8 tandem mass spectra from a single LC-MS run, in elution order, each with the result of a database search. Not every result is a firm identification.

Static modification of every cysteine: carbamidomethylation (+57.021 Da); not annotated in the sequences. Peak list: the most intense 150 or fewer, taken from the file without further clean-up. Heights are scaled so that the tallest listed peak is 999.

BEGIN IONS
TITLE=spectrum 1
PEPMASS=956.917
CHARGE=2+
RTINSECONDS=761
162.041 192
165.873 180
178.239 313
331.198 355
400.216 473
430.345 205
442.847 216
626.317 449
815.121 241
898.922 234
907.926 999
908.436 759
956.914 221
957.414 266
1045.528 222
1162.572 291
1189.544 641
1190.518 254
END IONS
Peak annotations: y3 (331.198), y4-H3PO4 (400.216), y6-H3PO4 (626.317), precursor-H3PO4 2+ (907.926), precursor 2+ (956.914), precursor 2+ 13C (957.414), b11 (1189.544)
Sequence: SREQSESVNTAPES(+79.97)PSK - 60%; alternatively something unlisted - 40%
Neutral mass: 1911.819 Da

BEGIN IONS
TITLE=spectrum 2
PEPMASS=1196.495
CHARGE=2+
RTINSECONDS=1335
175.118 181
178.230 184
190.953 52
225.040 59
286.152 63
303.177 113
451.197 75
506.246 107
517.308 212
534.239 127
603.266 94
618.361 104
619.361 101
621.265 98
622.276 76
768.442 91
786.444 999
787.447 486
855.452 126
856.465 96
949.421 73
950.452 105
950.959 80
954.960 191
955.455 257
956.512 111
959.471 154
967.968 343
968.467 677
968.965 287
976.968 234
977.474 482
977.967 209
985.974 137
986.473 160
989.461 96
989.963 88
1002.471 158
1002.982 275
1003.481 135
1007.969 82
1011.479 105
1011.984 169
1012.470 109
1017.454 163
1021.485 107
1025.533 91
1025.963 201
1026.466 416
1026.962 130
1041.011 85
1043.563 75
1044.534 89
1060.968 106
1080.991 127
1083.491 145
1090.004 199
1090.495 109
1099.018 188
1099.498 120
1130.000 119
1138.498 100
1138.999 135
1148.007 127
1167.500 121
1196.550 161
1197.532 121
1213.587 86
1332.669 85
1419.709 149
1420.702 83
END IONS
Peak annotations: y1 (175.118), y2-NH3 (286.152), y2 (303.177), y4 (517.308), y5 (618.361), y7-H2O (768.442), y7 (786.444), y7 13C (787.447), y9-H3PO4 (956.512), y21-H3PO4 2+ (976.968), y21-H3PO4 2+ 13C (977.474), y21-NH3 2+ (1017.454), y21 2+ (1025.963), y21 2+ 13C (1026.466), y21 2+ 13C2 (1026.962), y13-H3PO4 (1332.669), y14-H3PO4 (1419.709), y14-H3PO4 13C (1420.702)
Sequence: SSS(+79.97)PGAGGGHSTSTSTS(+79.97)PATTLQR - 65%; alternatively S(+79.97)SSPGAGGGHSTSTSTS(+79.97)PATTLQR - 15%; alternatively SS(+79.97)SPGAGGGHSTSTSTS(+79.97)PATTLQR - 5%; alternatively something unlisted - 15%
The site of the modification is ambiguous.
Neutral mass: 2390.975 Da

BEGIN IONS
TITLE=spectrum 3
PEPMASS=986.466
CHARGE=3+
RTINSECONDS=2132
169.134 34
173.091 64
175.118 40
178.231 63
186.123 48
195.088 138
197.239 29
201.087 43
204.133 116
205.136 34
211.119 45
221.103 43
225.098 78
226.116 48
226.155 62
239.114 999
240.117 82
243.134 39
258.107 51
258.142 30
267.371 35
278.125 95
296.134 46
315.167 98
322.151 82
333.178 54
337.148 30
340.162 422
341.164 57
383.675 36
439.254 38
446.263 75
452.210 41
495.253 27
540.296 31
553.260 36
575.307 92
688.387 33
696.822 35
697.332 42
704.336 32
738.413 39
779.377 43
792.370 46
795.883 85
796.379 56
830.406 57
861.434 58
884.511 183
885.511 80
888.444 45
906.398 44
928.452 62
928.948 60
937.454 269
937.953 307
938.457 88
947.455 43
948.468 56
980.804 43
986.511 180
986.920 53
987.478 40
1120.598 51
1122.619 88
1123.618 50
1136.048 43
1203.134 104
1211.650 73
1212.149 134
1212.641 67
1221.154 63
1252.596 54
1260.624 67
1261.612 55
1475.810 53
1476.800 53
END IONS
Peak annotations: y2-H2O (186.123), y2 (204.133), y2 13C (205.136), a2 (211.119), b2-H2O (221.103), internal PK (226.155), b2 (239.114), b2 13C (240.117), internal LE (243.134), y3-H2O (315.167), b3-H2O (322.151), y3 (333.178), b3 (340.162), b3 13C (341.164), internal PVLE (439.254), y4 (446.263), y5 (575.307), y6 (688.387), b7-H2O (704.336), y13 2+ (738.413), y8 (884.511), y8 13C (885.511), precursor-NH3 3+ (980.804), y10 (1122.619), y10 13C (1123.618), y22-NH3 2+ (1252.596), y23-H3PO4 2+ (1260.624), y13 (1475.810)
Sequence: THTPSPTS(+79.97)PKSNS(+79.97)PQKHTPVLELEGK - 25%; alternatively THTPS(+79.97)PTSPKSNS(+79.97)PQKHTPVLELEGK - 20%; alternatively THTPS(+79.97)PTS(+79.97)PKSNSPQKHTPVLELEGK - 10%; alternatively THTPSPTSPKS(+79.97)NS(+79.97)PQKHTPVLELEGK - 10%; alternatively something unlisted - 35%
The site of the modification is ambiguous.
Neutral mass: 2956.376 Da

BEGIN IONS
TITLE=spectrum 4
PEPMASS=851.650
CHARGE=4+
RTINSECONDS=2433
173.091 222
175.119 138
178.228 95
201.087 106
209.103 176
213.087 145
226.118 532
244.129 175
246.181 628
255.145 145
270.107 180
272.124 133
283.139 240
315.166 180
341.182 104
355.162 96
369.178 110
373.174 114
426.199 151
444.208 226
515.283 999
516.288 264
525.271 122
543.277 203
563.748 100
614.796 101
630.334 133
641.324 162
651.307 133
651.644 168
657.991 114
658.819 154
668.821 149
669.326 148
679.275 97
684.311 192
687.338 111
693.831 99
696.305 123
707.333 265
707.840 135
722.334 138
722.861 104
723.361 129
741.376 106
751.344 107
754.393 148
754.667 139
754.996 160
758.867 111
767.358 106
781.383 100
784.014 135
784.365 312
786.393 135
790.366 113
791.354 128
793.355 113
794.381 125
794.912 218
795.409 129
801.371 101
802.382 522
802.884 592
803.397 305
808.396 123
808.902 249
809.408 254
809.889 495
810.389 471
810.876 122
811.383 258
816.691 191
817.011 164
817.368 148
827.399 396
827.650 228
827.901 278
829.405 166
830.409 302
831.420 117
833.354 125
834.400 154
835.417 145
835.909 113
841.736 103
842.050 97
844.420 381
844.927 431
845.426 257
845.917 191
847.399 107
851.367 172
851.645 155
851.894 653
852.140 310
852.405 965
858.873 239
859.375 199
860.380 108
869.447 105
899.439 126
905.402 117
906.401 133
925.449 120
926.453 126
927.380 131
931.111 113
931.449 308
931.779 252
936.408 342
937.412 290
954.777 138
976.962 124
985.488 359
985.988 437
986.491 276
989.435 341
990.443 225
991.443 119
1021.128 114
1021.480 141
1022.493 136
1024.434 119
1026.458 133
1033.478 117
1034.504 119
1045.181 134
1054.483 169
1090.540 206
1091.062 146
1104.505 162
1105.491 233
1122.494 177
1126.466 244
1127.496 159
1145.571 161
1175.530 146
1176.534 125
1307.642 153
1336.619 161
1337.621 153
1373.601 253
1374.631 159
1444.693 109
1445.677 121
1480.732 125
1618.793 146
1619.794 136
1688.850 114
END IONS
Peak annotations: b2 (173.091), b3-H2O (226.118), b3 (244.129), y2 (246.181), internal PGD (270.107), internal AAE (272.124), internal PGQ (283.139), b4 (315.166), internal PGDV (369.178), internal TAAE (373.174), b5-H2O (426.199), b5 (444.208), y5 (515.283), y5 13C (516.288), b6-H2O (525.271), b6 (543.277), y11-H3PO4 2+ (563.748), internal PGQPLH (630.334), y7-H3PO4 (641.324), y13-H3PO4 2+ (668.821), y13-H3PO4 2+ 13C (669.326), b15 2+ (808.902), b15 2+ 13C (809.408), y16-H3PO4 2+ (809.889), y16-H3PO4 2+ 13C (810.389), y9-H3PO4 (829.405), b16-H2O 2+ (835.417), b16-NH3 2+ (835.909), b16 2+ (844.420), b16 2+ 13C (844.927), b16 2+ 13C2 (845.426), precursor-NH3 4+ (847.399), precursor 4+ (851.645), y16 2+ (858.873), y16 2+ 13C (859.375), y9 (927.380), b19 2+ (985.488), b19 2+ 13C (985.988), b19 2+ 13C2 (986.491), y10-H3PO4 (989.435), y10-H3PO4 13C (990.443), y10-H3PO4 13C2 (991.443), y13-H3PO4 (1336.619), y13-H3PO4 13C (1337.621), b28-H3PO4 2+ (1444.693)
Sequence: ATAAEVLKHQEETAHAPGQPLHCSTGS(+79.97)PGDVK - 95%
Formula: C140H224N43O52PS; Neutral mass: 3402.571 Da; Order not fixed by the main ion series: A1-T2, L7-H15, P17-Q19, P20-C23, S24-S27, P28-D30, V31-K32

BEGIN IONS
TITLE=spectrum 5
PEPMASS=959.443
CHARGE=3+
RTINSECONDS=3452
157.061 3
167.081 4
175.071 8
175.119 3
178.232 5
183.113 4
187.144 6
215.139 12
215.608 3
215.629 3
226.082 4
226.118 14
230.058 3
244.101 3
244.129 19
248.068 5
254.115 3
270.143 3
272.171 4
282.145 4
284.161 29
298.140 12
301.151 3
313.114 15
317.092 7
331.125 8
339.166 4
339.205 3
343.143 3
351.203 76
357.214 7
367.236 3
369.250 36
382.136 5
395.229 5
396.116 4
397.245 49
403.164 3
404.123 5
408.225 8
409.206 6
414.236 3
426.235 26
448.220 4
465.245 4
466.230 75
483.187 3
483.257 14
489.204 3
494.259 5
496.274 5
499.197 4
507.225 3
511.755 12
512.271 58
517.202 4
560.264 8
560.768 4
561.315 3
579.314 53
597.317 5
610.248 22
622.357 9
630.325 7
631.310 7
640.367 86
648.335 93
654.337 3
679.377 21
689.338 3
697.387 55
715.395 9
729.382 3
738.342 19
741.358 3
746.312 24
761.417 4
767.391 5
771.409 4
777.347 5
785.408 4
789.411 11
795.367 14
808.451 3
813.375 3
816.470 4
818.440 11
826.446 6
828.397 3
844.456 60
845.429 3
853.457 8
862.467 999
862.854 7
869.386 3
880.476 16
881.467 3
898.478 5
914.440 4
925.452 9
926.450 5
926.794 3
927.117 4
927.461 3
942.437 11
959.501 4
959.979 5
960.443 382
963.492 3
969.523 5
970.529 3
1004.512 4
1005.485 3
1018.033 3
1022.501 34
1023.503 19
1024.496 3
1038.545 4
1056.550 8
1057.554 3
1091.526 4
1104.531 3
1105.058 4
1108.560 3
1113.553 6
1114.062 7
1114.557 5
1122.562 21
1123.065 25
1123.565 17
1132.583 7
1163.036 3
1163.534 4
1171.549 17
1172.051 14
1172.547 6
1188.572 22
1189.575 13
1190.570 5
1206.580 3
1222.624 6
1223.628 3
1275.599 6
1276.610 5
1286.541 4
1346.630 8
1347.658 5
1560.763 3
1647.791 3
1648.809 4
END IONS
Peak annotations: b2-H2O (157.061), b2 (175.071), y1 (175.119), y2 (272.171), b3-H2O (317.092), b4-H2O (404.123), y10 2+ (511.755), b5-H2O (517.202), y5 (597.317), y6 (654.337), y7 (741.358), y8 (828.397), y9 (925.452), y9 13C (926.450), y9 13C2 (927.461), y10-NH3 (1005.485), y10 (1022.501), y10 13C (1023.503), y11-H3PO4 (1091.526), y23-H3PO4 2+ (1122.562), y23-H3PO4 2+ 13C (1123.065), y23-H3PO4 2+ 13C2 (1123.565), y23-NH3 2+ (1163.036), y23-NH3 2+ 13C (1163.534), y23 2+ (1171.549), y23 2+ 13C (1172.051), y23 2+ 13C2 (1172.547), y12-H3PO4 (1188.572), y12-H3PO4 13C (1189.575), y12-H3PO4 13C2 (1190.570), y25-H3PO4 2+ (1222.624), y13-H3PO4 (1275.599), y13-H3PO4 13C (1276.610), y12 (1286.541), y14-H3PO4 (1346.630), y16-H3PO4 (1560.763), y17-H3PO4 (1647.791)
Sequence: SSCSLPPSLTTSTLASPS(+79.97)PPSSGHSTPR - 35%; alternatively SSCSLPPSLTTSTLAS(+79.97)PSPPSSGHSTPR - 15%; alternatively something unlisted - 50%
The site of the modification is ambiguous.
Neutral mass: 2875.307 Da

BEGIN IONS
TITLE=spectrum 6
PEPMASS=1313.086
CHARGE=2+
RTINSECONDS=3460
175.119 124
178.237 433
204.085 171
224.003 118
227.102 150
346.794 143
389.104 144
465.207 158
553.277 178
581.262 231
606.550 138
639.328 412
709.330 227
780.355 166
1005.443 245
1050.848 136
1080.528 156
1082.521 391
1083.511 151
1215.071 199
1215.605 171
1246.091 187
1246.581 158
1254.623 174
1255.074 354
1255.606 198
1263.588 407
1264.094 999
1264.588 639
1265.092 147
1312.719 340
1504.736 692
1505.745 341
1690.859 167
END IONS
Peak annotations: y1 (175.119), internal EP (227.102), b6 (581.262), y5 (639.328), b7 (709.330), b8 (780.355), y10 (1082.521), precursor-H3PO4 2+ (1264.094), precursor-H3PO4 2+ 13C (1264.588), precursor-H3PO4 2+ 13C2 (1265.092), y14 (1504.736), y14 13C (1505.745)
Sequence: ETAAAHQASSS(+79.97)PPIDAATAEPYGFR - 55%; alternatively ETAAAHQAS(+79.97)SSPPIDAATAEPYGFR - 20%; alternatively ETAAAHQASS(+79.97)SPPIDAATAEPYGFR - 15%
The site of the modification is ambiguous.
Neutral mass: 2624.157 Da

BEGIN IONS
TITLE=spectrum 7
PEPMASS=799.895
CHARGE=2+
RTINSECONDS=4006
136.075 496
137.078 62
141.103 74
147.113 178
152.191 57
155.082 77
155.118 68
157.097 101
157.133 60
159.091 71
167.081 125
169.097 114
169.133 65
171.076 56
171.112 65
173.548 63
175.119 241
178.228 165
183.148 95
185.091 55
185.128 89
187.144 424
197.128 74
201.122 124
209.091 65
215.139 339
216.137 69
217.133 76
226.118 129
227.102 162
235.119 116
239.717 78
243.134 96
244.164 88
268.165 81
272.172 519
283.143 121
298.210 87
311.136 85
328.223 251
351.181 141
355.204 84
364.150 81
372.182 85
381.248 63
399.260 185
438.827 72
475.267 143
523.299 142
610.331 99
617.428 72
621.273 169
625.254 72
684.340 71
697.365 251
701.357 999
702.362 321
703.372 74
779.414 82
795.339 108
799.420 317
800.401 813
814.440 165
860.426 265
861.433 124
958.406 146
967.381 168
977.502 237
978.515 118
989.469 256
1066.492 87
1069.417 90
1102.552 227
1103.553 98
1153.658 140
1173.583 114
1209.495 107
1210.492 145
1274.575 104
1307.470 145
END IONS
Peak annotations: Y immonium (136.075), Y immonium 13C (137.078), internal PA-CO (141.103), internal SP-CO (157.097), internal LA-CO (157.133), internal SP-H2O (167.081), internal PA (169.097), y1 (175.119), internal SP (185.091), internal LA (185.128), a2 (187.144), b2-H2O (197.128), b2 (215.139), internal LE (243.134), y2 (272.172), internal ILA (298.210), b3 (328.223), b4-H2O (381.248), b4 (399.260), y5-H3PO4 (523.299), y6-H3PO4 (610.331), y5 (621.273), y7-H3PO4 (697.365), y7 (795.339), y8-H3PO4 (860.426), y8-H3PO4 13C (861.433), y8 (958.406), y9-H3PO4 (989.469), y10-H3PO4 (1102.552), y10-H3PO4 13C (1103.553), y11-H3PO4 (1173.583)
Sequence: TILALEYSSPAT(+79.97)PR - 99%
Formula: C68H112N17O25P; Neutral mass: 1597.775 Da; Order not fixed by the main ion series: T1-I2, L5-E6, P10-T12

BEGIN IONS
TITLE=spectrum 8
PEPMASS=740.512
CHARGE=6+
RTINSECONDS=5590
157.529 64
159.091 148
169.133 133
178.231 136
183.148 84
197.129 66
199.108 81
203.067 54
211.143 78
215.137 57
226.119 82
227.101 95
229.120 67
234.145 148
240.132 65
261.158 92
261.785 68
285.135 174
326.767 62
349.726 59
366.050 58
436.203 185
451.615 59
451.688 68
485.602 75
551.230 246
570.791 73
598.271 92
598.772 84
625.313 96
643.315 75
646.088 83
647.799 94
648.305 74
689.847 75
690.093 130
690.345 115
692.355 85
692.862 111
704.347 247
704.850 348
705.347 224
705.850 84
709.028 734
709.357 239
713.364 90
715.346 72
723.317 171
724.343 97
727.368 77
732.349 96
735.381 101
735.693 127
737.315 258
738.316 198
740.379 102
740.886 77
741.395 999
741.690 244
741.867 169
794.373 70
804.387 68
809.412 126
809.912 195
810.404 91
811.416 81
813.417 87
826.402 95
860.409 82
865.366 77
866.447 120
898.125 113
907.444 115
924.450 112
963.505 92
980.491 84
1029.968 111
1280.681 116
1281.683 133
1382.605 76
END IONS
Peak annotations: W immonium (159.091), y2 (234.145), b2 (285.135), y4 (436.203), y5 (551.230), b10 2+ (598.271), b10 2+ 13C (598.772), b11 2+ (647.799), b11 2+ 13C (648.305), b12 2+ (704.347), b12 2+ 13C (704.850), b12 2+ 13C2 (705.347), b12 2+ 13C3 (705.850), y6 (737.315), y6 13C (738.316), b7-NH3 (794.373), b14 2+ (809.412), b14 2+ 13C (809.912), y7 (865.366)
Sequence: FHLNDLACHSVLPLLLTSSHHNALLT(+79.97)PESDCQWDSDSK - 45%; alternatively FHLNDLACHSVLPLLLTSSHHNALLTPES(+79.97)DCQWDSDSK - 15%; alternatively FHLNDLACHSVLPLLLTS(+79.97)SHHNALLTPESDCQWDSDSK - 10%; alternatively FHLNDLACHSVLPLLLTSS(+79.97)HHNALLTPESDCQWDSDSK - 10%; alternatively something unlisted - 20%
The site of the modification is ambiguous.
Neutral mass: 4437.028 Da

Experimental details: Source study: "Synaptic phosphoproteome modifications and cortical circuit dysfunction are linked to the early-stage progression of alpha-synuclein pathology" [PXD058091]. Organism of origin: Mus musculus. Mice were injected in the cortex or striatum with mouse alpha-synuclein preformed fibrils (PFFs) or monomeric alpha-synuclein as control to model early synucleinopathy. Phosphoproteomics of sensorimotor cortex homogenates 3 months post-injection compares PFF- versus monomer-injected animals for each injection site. Conditions of this sample: strain: C57; material: sensorimotor cortex homogenate; treatment: alpha-synuclein preformed fibrils; time: 3 months post-injection; extract: phosphopeptide enrichment (PolyMAC). Protease for the digest: trypsin. Fragmentation: HCD; instrument: Orbitrap Fusion Lumos.